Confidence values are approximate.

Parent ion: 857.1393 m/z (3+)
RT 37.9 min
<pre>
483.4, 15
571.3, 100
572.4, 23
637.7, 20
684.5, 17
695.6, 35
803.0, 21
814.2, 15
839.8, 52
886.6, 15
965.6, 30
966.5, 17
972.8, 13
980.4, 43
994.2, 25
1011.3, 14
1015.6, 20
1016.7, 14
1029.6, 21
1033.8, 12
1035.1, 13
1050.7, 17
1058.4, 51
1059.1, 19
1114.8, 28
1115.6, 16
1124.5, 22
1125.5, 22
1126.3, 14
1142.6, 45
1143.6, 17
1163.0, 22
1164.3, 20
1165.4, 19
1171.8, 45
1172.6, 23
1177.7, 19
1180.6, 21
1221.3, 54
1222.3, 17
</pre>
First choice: KVNLGVGAYRTDDSQPWVLPVVR
Estimated confidence: 0.99
Modifications: none
Chemical formula: C116H185N33O33
Monoisotopic mass: 2568.3813 Da
Precursor mass error: +5.8 ppm
Cleavages seen: 10 of 22
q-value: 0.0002
Species: Rattus norvegicus
Observed mass: 2568.396 Da
Assignments: b11-H2O^2 at 571.3, y22^2 at 1221.3, y19^2 or b10 at 1058.4, y21^2 at 1171.8, y17^2 at 980.4, b13^2 at 695.6, y8 at 965.6, y20^2 at 1114.8, b18^2 at 994.2, y10 at 1180.6, b15^2 at 803.0, y18^2 at 1029.6, b12^2 at 637.7, y8+i at 966.5, b19^2 at 1050.7, y8^2 at 483.4

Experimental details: The sample material stems from Rattus norvegicus. Sample conditions: strain: Brown Norway; material: retina. Enzyme used for proteolysis: trypsin. Spectra were acquired on LTQ Orbitrap Velos. Low-resolution MS/MS; allow 0.5 m/z on fragment masses.